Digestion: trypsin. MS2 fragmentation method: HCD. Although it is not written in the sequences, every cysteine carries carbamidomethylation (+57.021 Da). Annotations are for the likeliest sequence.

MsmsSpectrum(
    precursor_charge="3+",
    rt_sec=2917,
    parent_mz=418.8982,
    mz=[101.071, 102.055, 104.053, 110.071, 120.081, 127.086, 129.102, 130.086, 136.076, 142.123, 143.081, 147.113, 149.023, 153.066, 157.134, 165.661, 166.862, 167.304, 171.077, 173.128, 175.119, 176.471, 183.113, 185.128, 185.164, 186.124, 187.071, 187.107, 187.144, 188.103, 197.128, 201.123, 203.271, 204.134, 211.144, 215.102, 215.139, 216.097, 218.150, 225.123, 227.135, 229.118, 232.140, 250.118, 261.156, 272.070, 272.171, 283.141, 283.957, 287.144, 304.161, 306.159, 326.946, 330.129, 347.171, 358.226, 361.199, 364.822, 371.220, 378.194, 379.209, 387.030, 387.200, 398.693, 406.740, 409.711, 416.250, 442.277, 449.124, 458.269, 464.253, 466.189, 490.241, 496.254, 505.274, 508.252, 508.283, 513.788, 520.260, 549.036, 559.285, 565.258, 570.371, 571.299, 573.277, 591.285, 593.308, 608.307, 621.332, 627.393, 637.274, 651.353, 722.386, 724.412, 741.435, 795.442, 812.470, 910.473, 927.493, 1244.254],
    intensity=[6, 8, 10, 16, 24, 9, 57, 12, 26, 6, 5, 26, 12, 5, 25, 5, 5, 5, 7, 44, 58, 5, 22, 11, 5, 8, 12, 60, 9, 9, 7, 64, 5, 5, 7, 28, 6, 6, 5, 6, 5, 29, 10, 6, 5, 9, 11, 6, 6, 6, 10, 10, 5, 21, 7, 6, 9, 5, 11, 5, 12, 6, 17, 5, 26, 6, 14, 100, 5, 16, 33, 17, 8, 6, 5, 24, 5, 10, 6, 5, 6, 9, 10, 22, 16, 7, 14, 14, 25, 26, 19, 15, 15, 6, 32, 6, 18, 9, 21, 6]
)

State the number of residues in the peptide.
Residues: 12.

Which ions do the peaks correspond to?
y1 at 175.119 | a2 at 201.123 | b2 at 229.118 | y2 at 232.140 | int(DVD) at 330.129 | y7++ at 371.220 | b8-NH3++ at 398.693 | y8++ at 406.740 | y4 at 442.277 | y9++ at 464.253 | y10-NH3++ at 505.274 | y10++ at 513.788 | y5 at 570.371 | y11++ at 571.299 | y6 at 627.393 | y7-NH3 at 724.412 | y7 at 741.435 | y8-NH3 at 795.442 | y8 at 812.470 | y9 at 927.493

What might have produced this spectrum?
1. LDVDANGKPLGR - secure

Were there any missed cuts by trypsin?
None.

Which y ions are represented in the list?
y1, y2, y4, y5, y6, y7, y8, y9, y10 and y11.